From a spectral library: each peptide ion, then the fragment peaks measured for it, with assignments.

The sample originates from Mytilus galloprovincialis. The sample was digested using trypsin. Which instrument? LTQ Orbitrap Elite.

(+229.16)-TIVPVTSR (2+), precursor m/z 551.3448
110.0707 <8>
115.0861 <4>
116.0702 <4>
120.0805 <4>
136.0753 <5>
158.0923 <9> = y1-NH3
169.1333 <14>
173.1490 <4>
175.1190 <38> = y1
186.1527 <3>
187.1442 <3>
188.1593 <7>
189.0868 <5>
197.1282 <12>
230.1699 <40> = whole tag
245.1248 <9> = y2-NH3
251.2474 <58>
253.2538 <38>
255.2490 <21>
255.2609 <100>
257.2546 <25>
259.2619 <22>
259.2743 <92>
262.1503 <6> = y2
287.1922 <3>
298.1758 <10> = internal-PVT
303.2234 <12> = a1
313.2077 <4>
331.2172 <20> = b1
346.1715 <13> = y3-NH3
349.3041 <4>
363.1973 <5> = y3
376.2748 <4>
416.3061 <8> = a2
426.2891 <3> = b2-H2O
444.3013 <39> = b2
499.2865 <5>
515.3741 <6> = a3
539.3231 <6>
542.2919 <23> = y5-NH3
543.3700 <85> = b3
559.3192 <43> = y5
606.5852 <3>
658.3856 <6> = y6
711.4958 <3> = a5
739.4851 <3> = b5
740.4998 <3>
771.4695 <13> = y7
773.2072 <3>
794.6895 <3>
872.5176 <20>
900.5286 <6>
903.5350 <5>
908.7698 <3>
915.5442 <3>
926.5492 <4>
927.5396 <8>
929.5494 <4>
933.5710 <3>
937.3458 <3>
943.5623 <15>
944.5554 <52>
947.5638 <34>
1051.0667 <4>
Confidence: near certain

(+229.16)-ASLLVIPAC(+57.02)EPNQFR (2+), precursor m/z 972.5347
120.3384 <8>
175.1190 <22> = y1
204.1528 <7>
212.1033 <7> = internal-PN
224.7403 <7>
230.1699 <44> = whole tag
240.4128 <9>
251.2476 <34>
253.2548 <33>
255.2607 <33>
257.2549 <28>
259.2615 <14>
259.2740 <38>
269.9888 <7>
273.2129 <18> = a1
281.2480 <7>
290.0806 <12> = internal-C(+57.02)E
301.2080 <32> = b1
305.1616 <9> = y2-NH3
353.8754 <8>
358.0450 <8>
360.2433 <10> = a2
388.2392 <30> = b2
388.4397 <7>
417.0697 <9>
421.0596 <7>
431.2010 <7>
442.3625 <8>
458.1711 <15> = internal-PAC(+57.02)E
460.5022 <8>
461.0185 <8>
465.7691 <9>
466.6818 <9>
473.3279 <28> = a3
475.4632 <10>
501.3234 <57> = b3
544.5941 <9>
547.2609 <14> = y4-NH3
562.2817 <9>
573.4741 <9>
586.4106 <10> = a4
611.6010 <8>
614.4086 <86> = b4
644.3158 <20> = y5-NH3
661.3405 <45> = y5
664.4792 <12>
713.4775 <50> = b5
725.1868 <12>
790.3768 <16> = y6
844.9094 <9>
848.2283 <10>
1118.5017 <100> = y9
1161.0671 <12>
1165.0928 <11>
1231.5938 <18> = y10
1331.6487 <11>
1497.6887 <12>
1510.1440 <12>
1556.8213 <13> = y13
1624.6970 <16>
1643.8574 <14> = y14
1787.9204 <16>
1790.9409 <16>
1885.3428 <16>
Confidence: near certain

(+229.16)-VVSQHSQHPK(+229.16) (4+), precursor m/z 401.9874
101.0708 <4> = imm(Q)
110.0715 <100> = imm(H)
179.0930 <3>
193.1838 <2>
207.0873 <2> = internal-HS-H2O
220.1201 <3>
221.1039 <5>
225.0981 <5> = internal-HS
230.1706 <23> = whole tag
237.1682 <2> = y2++
237.8722 <2>
249.0985 <4>
257.2554 <21>
257.2678 <4>
259.2625 <15>
259.2749 <8>
261.2691 <17>
292.9843 <2>
301.2443 <12> = a1
308.1353 <3>
318.1204 <3>
319.2108 <3>
328.2551 <3>
329.2393 <32> = b1
335.1472 <4> = internal-SQH-H2O
353.1565 <8> = internal-SQH
376.2762 <41> = y1
379.3781 <23>
398.8222 <3>
400.3148 <2> = a2
428.3076 <24> = b2
462.2201 <2>
462.4073 <2>
473.3289 <57> = y2
477.4643 <2>
487.3455 <2> = a3
494.3207 <2>
497.3296 <4> = b3-H2O
509.4888 <18>
514.3547 <2>
515.3402 <10> = b3
532.3678 <4>
537.1823 <2>
601.0942 <3>
610.3892 <6> = y3
615.4023 <6> = a4
625.3867 <3> = b4-H2O
643.3979 <21> = b4
654.1686 <2>
660.9957 <2>
664.6660 <2>
745.0720 <2>
866.5897 <2>
907.5519 <2>
1033.1542 <3>
1084.0288 <3>
1173.4963 <3>
1243.0100 <3>
1275.4065 <3>
1284.7550 <3>
1341.5033 <8>
1373.8163 <3>
1407.0708 <3>
1512.6227 <3>
Confidence: near certain

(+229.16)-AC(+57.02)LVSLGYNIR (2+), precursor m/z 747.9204
110.0712 <4>
114.0549 <3>
116.0705 <5>
120.0808 <6>
136.0757 <20> = imm(Y)
175.1184 <19> = y1
186.1534 <4>
188.1596 <5>
193.0972 <5>
200.1393 <7>
201.1231 <9>
213.0871 <3>
230.1699 <67> = whole tag
246.1267 <5>
248.1816 <5>
251.2473 <100>
255.2486 <17>
255.2607 <78>
257.2552 <26>
259.2620 <19>
273.2124 <6> = a1
274.1229 <5>
281.1599 <3>
288.2043 <4> = y2
291.6677 <3>
301.2081 <7> = b1
329.2413 <3>
330.2713 <6>
331.2374 <3>
371.2085 <3>
385.2204 <4> = y3-NH3
389.8185 <3>
402.2491 <3> = y3
433.2423 <4> = a2
461.2376 <13> = b2
523.3376 <3>
546.3258 <6> = a3
559.9611 <3>
567.7812 <4>
574.3250 <11> = b3
586.4827 <3>
673.3912 <12> = b4
742.4152 <6> = b5-H2O
760.4232 <22> = b5
771.2704 <4>
822.4457 <12> = y7
845.5001 <5>
869.8409 <5>
871.7960 <5>
873.5107 <7> = b6
877.6364 <3>
885.4874 <4>
894.5968 <4>
917.3356 <4>
918.4790 <3>
926.4627 <4>
930.5298 <15> = b7
981.9747 <4>
988.5017 <4>
1034.5942 <8> = y9
1194.6250 <9> = y10
1336.7014 <11>
1337.6997 <45>
1340.7035 <8>
Confidence: near certain

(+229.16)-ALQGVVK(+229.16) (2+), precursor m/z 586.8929
110.0711 <8>
122.0282 <2>
173.1499 <5>
176.1599 <4>
182.4592 <2>
183.1488 <3>
186.1530 <3>
188.1600 <5>
196.2238 <2>
207.6032 <2>
230.1699 <72> = whole tag
240.1347 <2>
242.1511 <3>
253.2542 <100>
255.2612 <100>
257.2548 <51>
259.2745 <100>
273.2124 <18> = a1
284.8514 <3>
299.1722 <2> = internal-LQG
301.2069 <29> = b1
301.2414 <2>
327.2653 <3>
331.2542 <2>
376.0948 <2>
376.2757 <39> = y1
386.2972 <4> = a2
399.6639 <2>
400.1350 <2>
405.0714 <2>
414.2910 <13> = b2
417.2878 <2>
451.4168 <2>
475.3423 <14> = y2
487.3090 <2>
489.3622 <7>
514.3574 <3> = a3
516.0215 <3>
542.3490 <13> = b3
566.5031 <3>
574.4123 <5> = y3
577.1222 <2>
599.3705 <21> = b4
631.4363 <18> = y4
669.1306 <2>
670.4447 <8> = a5
681.9329 <3>
683.6481 <3>
698.4405 <13> = b5
738.0518 <3>
759.4916 <9> = y5
781.0591 <3>
797.5099 <7> = b6
805.6771 <3>
816.9378 <3>
833.8378 <3>
872.5780 <8> = y6
878.0695 <3>
943.6204 <5>
1014.6509 <6>
1016.6486 <17>
1018.6547 <23>
1140.5436 <3>
1170.8453 <4>
Confidence: near certain

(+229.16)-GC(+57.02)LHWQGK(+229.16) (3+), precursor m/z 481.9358
101.4016 <3>
110.0710 <100> = imm(H)
122.0714 <5>
132.0810 <5>
150.0666 <4>
157.0776 <3>
159.0915 <69> = imm(W)
165.4565 <4>
167.0927 <18>
167.8454 <3>
170.0600 <15>
188.1598 <4>
201.5926 <3>
227.7527 <3>
230.1699 <37> = whole tag
231.7804 <3>
238.1927 <3>
248.1805 <3>
251.2474 <69>
253.2538 <62>
255.2608 <57>
257.2545 <38>
259.2617 <23>
259.2741 <68>
266.1099 <3>
287.1925 <12> = b1
302.7689 <3>
349.9773 <3>
356.2130 <4>
376.2764 <12> = y1
414.1327 <4>
416.9038 <5>
419.2274 <22> = a2
433.2964 <40> = y2
447.2216 <71> = b2
458.9026 <5>
468.6022 <4>
469.2964 <6>
532.3105 <61> = a3
534.6640 <4>
544.3314 <13> = y3-NH3
560.3054 <57> = b3
561.3568 <27> = y3
582.2162 <4>
669.3705 <14> = a4
677.1052 <5>
697.3658 <12> = b4
708.6573 <4>
736.3396 <5>
747.4343 <24> = y4
747.6138 <5>
806.8411 <5>
831.5258 <5>
900.4871 <5>
1031.7427 <5>
1033.4417 <8>
1058.5577 <6>
1087.4614 <5>
1147.8318 <6>
1164.0081 <6>
1168.9983 <6>
1260.0775 <7>
1363.8663 <7>
1371.2837 <6>
Confidence: near certain